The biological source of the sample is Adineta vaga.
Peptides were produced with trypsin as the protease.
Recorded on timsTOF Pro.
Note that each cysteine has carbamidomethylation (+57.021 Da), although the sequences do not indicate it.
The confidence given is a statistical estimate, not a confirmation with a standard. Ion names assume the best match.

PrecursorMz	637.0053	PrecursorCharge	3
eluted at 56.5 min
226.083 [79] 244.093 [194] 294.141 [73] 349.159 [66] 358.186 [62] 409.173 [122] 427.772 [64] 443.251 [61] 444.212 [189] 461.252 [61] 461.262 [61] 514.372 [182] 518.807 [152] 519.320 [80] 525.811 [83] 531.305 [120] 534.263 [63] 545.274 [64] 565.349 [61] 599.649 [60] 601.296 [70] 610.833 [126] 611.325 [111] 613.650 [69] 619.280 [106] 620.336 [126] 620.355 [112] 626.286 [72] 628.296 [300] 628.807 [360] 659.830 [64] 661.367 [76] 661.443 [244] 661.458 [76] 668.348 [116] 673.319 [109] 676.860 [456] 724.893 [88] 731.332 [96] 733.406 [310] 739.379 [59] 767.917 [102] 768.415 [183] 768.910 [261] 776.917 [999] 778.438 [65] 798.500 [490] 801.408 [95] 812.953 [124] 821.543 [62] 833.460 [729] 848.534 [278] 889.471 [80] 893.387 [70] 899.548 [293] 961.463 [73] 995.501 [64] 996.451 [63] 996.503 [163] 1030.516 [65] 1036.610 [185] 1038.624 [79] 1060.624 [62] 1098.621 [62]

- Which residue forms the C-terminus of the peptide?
  Arginine, i.e. R.

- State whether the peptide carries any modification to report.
  No, none to report.

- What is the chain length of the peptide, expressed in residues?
  The peptide has 16 residues.

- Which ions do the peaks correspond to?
  y4 = 514.372, y5 +F = 661.443, y6 +H = 798.500, y7 +T = 899.548, y8 +H = 1036.610, y8++ = 518.807, y11++ +NSD = 676.860, y12++ +L = 733.406, y13++ +S = 776.917, y14++ +L = 833.460, b2 +DQ = 244.093, b4 +LS = 444.212, y10-H2O++ = 610.833, y10-NH3++ = 611.325, y11-NH3++ = 668.348, y12-NH3++ = 724.893, y13-H2O++ = 767.917, b2-H2O = 226.083, y13-H2O++ isotope = 768.415

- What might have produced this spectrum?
  DQLSLNSDHTHFIIIR [secure, 99%]

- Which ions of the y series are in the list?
  y4, y5, y6, y7, y8, y11, y12, y13 and y14.

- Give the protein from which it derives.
  TRPM SLOG domain-containing protein (XAT740_LOCUS27539, A0A815BMQ5, Adineta ricciae), residues 210 to 225; the same sequence is also encoded elsewhere (other genes: 15).